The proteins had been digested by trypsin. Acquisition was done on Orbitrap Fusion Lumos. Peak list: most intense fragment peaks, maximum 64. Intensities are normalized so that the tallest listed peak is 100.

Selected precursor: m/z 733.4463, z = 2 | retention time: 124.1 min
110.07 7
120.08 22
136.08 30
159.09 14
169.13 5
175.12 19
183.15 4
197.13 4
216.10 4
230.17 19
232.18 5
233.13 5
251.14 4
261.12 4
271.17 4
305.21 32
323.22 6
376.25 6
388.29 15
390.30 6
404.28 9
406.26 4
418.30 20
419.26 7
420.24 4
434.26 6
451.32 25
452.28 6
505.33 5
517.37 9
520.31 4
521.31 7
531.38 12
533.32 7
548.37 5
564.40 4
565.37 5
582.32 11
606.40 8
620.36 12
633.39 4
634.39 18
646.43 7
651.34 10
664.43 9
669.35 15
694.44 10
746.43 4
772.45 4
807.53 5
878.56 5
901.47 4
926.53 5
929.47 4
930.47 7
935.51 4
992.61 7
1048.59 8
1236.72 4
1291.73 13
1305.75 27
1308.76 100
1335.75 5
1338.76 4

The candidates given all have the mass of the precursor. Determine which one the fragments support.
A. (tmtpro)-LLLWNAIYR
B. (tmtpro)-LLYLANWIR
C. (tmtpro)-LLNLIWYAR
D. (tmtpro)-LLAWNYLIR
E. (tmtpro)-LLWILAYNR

B, peptide (tmtpro)-LLYLANWIR.

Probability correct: 99%
Ion assignments: {"y1": 175.12, "y6": 772.45, "y7": 935.51, "y8": 1048.59, "b1": 418.30, "b2": 531.38, "b3": 694.44, "b4": 807.53, "b5": 878.56, "b6": 992.61, "y2-NH3": 271.17, "a1": 390.30, "imm Y": 136.08, "imm W": 159.09, "whole tag": 305.21}